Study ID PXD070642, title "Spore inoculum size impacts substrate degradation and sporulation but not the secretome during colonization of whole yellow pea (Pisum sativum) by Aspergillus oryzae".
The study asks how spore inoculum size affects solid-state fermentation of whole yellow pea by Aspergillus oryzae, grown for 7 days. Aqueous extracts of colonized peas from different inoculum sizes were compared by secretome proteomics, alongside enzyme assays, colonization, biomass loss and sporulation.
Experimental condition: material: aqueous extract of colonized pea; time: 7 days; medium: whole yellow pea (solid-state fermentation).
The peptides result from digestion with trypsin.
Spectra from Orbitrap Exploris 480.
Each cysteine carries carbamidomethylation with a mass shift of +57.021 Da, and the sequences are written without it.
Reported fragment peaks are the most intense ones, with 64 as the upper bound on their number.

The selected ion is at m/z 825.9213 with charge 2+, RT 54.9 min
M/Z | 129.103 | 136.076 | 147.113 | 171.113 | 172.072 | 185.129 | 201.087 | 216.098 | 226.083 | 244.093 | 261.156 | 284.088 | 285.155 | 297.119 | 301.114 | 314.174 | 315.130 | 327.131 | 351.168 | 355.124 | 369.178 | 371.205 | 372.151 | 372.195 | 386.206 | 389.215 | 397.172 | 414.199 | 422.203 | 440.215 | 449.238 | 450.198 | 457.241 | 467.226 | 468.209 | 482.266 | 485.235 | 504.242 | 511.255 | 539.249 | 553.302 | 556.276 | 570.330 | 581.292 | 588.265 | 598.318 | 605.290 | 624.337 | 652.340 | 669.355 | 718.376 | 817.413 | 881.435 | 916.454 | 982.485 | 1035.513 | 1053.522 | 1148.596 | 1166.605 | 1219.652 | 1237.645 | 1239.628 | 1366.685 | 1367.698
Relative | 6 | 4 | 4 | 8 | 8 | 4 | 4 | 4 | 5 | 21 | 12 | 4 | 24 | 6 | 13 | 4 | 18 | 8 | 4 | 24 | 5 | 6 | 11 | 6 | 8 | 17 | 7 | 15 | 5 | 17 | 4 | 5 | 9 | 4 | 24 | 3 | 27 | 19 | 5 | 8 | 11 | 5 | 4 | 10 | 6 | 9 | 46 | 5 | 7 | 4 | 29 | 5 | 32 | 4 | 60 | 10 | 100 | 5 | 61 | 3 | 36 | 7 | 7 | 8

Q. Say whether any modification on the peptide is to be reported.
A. No, there is none to report.

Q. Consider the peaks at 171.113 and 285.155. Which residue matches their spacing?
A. The two peaks differ by 114.042; this matches asparagine (N), residue mass 114.043.

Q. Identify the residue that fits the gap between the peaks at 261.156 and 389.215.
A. The step is 128.059; glutamine (Q) has residue mass 128.059 and matches it.

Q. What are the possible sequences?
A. {"LGNEALATYITDQNK": "99%"}

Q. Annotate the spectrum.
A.
129.103 → y1-H2O
136.076 → immonium Y
147.113 → y1
171.113 → b2
172.072 → internal GN
185.129 → internal AL
201.087 → internal EA
216.098 → internal NE-CO
226.083 → internal NE-H2O
244.093 → internal NE
261.156 → y2
285.155 → b3
297.119 → internal NEA-H2O
301.114 → internal GNE
314.174 → internal EAL
315.130 → internal NEA
371.205 → y3-H2O
372.151 → internal GNEA
386.206 → a4
389.215 → y3
397.172 → b4-NH3
414.199 → b4
449.238 → internal LATY
457.241 → a5
467.226 → b5-H2O
468.209 → b5-NH3
485.235 → b5
504.242 → y4
581.292 → b6-NH3
588.265 → y5-NH3
598.318 → b6
605.290 → y5
669.355 → b7
718.376 → y6
817.413 → parent-NH3^2
881.435 → y7
982.485 → y8
1035.513 → y9-H2O
1053.522 → y9
1148.596 → y10-H2O
1166.605 → y10
1237.645 → y11
1366.685 → y12
1367.698 → y12 13C